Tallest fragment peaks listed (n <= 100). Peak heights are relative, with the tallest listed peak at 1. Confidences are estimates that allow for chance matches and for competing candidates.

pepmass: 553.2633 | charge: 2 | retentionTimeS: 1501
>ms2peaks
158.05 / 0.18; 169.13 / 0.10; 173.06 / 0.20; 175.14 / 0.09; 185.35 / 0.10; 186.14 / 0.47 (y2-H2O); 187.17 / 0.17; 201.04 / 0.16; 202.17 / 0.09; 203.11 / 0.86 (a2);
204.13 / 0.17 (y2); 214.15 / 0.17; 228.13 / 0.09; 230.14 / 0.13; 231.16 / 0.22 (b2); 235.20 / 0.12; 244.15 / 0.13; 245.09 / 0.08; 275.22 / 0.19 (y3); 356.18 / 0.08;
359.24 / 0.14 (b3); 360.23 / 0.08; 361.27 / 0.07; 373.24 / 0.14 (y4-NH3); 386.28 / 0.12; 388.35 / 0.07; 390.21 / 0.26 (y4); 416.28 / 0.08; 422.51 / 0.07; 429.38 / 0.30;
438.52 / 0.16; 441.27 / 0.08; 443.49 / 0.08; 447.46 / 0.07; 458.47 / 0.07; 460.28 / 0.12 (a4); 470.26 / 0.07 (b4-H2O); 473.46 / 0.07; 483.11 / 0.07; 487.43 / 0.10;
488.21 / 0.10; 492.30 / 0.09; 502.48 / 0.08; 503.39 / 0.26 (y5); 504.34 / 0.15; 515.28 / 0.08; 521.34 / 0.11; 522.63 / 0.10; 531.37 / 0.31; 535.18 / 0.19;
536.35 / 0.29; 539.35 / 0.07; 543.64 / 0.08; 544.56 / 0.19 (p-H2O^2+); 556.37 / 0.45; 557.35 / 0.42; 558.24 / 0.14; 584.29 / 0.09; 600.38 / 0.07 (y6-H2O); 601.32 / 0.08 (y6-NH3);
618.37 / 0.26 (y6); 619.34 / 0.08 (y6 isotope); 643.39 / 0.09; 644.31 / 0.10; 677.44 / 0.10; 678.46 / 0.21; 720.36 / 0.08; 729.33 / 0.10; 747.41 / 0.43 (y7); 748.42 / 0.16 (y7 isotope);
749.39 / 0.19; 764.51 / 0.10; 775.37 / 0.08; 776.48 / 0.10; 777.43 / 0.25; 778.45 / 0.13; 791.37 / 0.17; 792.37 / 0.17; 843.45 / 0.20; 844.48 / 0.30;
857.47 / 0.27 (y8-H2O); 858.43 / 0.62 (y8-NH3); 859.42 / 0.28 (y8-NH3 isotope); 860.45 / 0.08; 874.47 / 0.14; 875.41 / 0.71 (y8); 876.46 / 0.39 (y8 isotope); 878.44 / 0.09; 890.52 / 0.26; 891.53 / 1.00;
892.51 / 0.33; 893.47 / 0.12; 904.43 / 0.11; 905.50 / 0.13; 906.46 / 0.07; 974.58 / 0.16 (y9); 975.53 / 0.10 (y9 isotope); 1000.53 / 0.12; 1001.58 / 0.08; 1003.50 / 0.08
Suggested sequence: MVQEDIDAGK
Est. probability: 99%
Alternative assignments: none
Modified residues: none
Calculated mass: 1104.5121 Da
Mass error: -0.1 ppm
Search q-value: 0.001
Measured neutral mass: 1104.512 Da
Order taken from the database: G9-K10

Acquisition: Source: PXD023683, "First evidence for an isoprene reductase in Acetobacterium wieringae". Recorded for this sample: organism: enrichment culture (Acetobacterium wieringae and Comamonas sp.); material: cells; medium: H2/bicarbonate minimal medium; treatment: no isoprene; time: 10 days. Proteolysis was carried out with trypsin. The spectra come from Orbitrap Fusion Lumos, and fragmentation was by HCD. The fragment scans are low resolution (about ±0.5 m/z).